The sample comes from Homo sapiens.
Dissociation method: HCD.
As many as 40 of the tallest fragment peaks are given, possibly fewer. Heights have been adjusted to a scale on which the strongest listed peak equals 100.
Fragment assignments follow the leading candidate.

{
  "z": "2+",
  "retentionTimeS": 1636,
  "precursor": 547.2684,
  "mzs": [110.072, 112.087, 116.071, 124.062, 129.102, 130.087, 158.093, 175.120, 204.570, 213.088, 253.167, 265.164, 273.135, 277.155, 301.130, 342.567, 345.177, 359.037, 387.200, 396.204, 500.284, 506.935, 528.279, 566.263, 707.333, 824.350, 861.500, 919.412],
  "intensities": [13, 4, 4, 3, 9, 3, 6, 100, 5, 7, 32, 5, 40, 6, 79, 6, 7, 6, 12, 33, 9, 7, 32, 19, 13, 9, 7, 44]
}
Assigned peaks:
175.120 y(1)+
707.333 y(5)+
387.200 b(3)+
919.412 b(7)+
158.093 y(1)-NH3+
112.087 imm R-NH3
Top candidate: [Carbamyl]-MVLC[Carbamidomethyl]C[Carbamidomethyl]VLR, 75%
Neutral mass: 1092.522 Da